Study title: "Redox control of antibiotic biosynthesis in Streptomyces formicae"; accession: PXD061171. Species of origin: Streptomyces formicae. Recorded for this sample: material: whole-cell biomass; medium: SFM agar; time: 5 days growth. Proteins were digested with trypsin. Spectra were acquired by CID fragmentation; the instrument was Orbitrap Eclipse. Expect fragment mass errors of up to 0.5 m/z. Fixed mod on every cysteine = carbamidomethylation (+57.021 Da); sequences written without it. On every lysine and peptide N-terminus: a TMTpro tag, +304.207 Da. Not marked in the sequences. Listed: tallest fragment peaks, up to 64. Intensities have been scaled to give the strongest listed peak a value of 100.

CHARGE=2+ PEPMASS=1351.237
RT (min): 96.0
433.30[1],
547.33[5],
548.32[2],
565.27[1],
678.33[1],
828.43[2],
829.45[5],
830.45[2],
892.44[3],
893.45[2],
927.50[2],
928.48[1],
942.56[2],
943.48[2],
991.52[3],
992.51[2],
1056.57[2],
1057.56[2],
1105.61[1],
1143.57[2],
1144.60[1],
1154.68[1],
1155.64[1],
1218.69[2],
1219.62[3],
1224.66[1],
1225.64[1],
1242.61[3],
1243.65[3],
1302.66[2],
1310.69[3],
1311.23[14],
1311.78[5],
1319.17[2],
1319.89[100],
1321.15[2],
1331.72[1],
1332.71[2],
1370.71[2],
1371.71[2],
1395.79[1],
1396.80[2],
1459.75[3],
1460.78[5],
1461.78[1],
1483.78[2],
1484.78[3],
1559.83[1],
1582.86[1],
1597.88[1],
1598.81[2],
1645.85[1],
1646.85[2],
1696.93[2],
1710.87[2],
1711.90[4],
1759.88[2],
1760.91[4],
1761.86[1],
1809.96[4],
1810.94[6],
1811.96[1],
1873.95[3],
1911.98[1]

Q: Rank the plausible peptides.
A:
* QNPGQLNSVQLNIVTLINM(ox)ER 99%

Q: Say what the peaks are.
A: b2+ = 547.33; b2+ isotope = 548.32; y4+ = 565.27; y5+ = 678.33; b5+ = 829.45; b5+ isotope = 830.45; y7+ = 892.44; y7+ isotope = 893.45; b6+ = 942.56; b6+ isotope = 943.48; y8+ = 991.52; b7+ = 1056.57; b7+ isotope = 1057.56; y10+ = 1218.69; b9+ = 1242.61; b9+ isotope = 1243.65; b10+ = 1370.71; b10+ isotope = 1371.71; y12+ = 1459.75; b11+ = 1483.78; b12+ = 1597.88; b13+ = 1710.87; b14+ = 1809.96

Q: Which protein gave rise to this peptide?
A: Uncharacterized protein (KY5_6403c, A0A291QI82), residues 12 to 32.

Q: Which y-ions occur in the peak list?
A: y4, y5, y7, y8, y10 and y12.

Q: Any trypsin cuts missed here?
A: None present.

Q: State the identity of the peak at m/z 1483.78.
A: The ion at m/z 1483.78 is b11+, corresponding to the first 11 residues (QNPGQLNSVQL), charge 1+.